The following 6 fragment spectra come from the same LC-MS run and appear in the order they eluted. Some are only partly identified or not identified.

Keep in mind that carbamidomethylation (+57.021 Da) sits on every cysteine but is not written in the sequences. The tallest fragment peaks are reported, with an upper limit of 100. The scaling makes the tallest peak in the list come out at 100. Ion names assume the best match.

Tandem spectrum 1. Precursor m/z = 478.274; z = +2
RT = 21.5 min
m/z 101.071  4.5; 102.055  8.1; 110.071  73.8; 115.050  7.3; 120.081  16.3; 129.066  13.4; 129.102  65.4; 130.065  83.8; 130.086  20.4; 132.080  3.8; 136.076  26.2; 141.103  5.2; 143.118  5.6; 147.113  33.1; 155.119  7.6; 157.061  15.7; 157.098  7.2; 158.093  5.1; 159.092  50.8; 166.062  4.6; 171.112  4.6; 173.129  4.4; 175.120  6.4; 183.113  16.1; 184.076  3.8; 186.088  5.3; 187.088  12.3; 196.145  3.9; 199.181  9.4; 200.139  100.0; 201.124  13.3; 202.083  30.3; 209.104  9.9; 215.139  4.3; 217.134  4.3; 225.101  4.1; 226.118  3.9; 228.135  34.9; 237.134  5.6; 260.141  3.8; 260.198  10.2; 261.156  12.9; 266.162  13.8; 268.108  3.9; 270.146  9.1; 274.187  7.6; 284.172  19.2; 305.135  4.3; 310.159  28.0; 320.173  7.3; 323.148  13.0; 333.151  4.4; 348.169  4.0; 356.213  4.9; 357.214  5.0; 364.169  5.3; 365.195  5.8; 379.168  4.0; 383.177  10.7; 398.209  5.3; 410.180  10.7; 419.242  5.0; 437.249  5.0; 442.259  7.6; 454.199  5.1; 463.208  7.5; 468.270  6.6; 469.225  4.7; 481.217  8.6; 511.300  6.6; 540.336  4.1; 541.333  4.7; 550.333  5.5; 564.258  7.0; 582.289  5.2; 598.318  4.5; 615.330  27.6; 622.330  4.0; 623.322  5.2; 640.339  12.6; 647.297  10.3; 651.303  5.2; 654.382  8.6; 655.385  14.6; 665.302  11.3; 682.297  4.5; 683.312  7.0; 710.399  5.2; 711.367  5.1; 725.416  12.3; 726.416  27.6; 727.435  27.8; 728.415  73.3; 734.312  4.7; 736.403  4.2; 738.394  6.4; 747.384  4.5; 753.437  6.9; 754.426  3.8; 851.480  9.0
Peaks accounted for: none made
Plausible peptides: unassigned

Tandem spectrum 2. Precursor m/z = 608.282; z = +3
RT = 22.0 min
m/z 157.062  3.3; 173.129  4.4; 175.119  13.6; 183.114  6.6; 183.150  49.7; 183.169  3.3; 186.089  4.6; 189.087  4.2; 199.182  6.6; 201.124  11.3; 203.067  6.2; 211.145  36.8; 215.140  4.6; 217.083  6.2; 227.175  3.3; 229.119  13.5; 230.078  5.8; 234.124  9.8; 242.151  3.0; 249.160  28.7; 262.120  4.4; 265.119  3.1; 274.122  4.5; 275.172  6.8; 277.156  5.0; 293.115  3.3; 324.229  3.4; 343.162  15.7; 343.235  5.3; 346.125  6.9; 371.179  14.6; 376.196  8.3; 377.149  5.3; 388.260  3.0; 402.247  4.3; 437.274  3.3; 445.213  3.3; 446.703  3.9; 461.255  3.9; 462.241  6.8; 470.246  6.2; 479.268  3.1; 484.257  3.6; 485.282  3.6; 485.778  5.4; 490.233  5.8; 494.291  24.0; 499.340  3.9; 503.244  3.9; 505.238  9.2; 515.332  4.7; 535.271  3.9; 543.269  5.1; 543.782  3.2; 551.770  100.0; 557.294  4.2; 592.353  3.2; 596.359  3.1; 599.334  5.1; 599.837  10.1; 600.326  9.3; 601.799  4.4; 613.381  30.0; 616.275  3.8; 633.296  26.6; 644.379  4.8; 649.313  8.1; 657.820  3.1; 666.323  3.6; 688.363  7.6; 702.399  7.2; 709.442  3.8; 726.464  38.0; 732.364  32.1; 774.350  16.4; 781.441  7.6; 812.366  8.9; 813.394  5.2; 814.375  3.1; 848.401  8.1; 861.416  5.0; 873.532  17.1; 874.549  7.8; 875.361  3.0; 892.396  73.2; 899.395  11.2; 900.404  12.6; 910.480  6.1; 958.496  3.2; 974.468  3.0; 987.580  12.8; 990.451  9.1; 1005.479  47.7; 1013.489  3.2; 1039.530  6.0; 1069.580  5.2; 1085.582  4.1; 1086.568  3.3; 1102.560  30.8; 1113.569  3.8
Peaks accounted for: none made
Plausible peptides: no peptide assigned
Several fragments fit a peptide of similar m/z: LDNFINRPVK [z=2] - b2 229.119, b3 343.162, y3 343.235, b4 490.233, y5 613.381, y6 726.464, y7 873.532, y8 987.580, b9 1069.580

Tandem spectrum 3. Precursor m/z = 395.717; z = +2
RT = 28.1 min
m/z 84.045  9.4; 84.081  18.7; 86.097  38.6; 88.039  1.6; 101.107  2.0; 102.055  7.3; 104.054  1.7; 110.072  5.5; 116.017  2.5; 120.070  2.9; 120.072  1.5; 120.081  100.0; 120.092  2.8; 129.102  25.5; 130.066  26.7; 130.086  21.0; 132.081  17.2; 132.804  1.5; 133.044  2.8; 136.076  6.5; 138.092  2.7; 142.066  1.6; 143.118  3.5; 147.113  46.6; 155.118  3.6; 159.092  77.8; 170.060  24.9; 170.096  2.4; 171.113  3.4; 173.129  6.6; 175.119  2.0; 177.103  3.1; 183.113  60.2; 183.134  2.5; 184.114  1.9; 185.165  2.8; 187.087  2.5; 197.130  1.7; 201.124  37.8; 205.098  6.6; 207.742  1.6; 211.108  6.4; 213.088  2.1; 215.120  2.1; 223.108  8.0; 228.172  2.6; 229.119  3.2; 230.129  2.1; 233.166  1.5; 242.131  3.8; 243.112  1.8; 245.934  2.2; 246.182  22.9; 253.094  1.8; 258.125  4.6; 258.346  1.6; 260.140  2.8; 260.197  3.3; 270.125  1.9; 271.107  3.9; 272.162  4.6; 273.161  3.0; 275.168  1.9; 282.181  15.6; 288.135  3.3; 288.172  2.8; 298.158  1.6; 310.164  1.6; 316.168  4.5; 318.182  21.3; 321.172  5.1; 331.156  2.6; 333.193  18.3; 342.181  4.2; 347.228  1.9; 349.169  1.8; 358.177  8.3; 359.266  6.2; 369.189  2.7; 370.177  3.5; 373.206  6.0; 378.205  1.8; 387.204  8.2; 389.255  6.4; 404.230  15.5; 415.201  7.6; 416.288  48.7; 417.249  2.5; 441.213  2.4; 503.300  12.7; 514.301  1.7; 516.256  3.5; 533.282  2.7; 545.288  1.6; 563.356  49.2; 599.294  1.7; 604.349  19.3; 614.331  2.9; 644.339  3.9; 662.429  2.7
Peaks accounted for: none made
Plausible peptides: unknown

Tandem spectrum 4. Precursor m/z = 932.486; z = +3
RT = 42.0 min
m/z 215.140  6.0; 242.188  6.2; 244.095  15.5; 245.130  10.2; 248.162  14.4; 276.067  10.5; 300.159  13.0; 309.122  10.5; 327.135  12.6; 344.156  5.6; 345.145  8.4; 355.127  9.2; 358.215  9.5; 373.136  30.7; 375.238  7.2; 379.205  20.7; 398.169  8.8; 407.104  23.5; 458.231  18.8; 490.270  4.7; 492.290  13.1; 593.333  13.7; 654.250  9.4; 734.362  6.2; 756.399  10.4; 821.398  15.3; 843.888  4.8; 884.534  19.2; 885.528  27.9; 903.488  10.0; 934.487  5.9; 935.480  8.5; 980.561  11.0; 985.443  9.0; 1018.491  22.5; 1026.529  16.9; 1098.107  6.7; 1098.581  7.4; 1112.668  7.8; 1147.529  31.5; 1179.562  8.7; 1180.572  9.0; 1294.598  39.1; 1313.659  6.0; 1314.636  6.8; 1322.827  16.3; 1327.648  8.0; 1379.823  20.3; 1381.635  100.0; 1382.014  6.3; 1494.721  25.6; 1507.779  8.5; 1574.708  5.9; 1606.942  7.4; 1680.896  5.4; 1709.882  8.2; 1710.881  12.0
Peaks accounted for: none made
Plausible peptides: unknown

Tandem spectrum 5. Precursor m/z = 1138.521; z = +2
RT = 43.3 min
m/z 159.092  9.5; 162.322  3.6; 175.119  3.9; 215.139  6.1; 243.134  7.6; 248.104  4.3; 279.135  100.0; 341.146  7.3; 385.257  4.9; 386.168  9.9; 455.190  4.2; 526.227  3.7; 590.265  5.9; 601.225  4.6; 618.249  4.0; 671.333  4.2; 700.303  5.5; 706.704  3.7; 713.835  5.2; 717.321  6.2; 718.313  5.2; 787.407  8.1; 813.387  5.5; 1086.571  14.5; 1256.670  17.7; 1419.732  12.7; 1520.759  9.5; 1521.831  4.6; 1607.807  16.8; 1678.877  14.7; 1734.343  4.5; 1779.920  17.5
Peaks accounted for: none made
Plausible peptides: no confident match

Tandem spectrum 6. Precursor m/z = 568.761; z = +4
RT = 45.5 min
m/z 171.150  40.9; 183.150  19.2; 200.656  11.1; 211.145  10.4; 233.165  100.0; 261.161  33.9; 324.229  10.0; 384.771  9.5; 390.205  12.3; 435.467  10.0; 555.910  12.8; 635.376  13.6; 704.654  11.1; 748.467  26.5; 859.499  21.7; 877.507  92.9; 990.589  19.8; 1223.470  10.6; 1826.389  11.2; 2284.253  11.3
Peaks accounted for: none made
Plausible peptides: no confident match

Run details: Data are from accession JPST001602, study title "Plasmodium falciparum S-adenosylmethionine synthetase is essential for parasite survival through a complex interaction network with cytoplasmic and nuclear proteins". The study characterises S-adenosylmethionine synthetase (PfSAMS) of Plasmodium falciparum with a conditional knockdown and proximity-dependent biotin identification (BioID). Parasite lines expressing PfSAMS fused to GFP-BirA were biotin-labelled, and biotinylated proteins from schizonts or gametocytes were enriched on streptavidin and compared with controls to define the PfSAMS interaction network. Sample details: organism: Plasmodium falciparum; strain: NF54; extract: streptavidin pull-down of biotinylated proteins; method: nanoLC-MS/MS Orbitrap Exploris 480 DDA positive mode. Digestion enzyme: trypsin. The fragments were produced by HCD.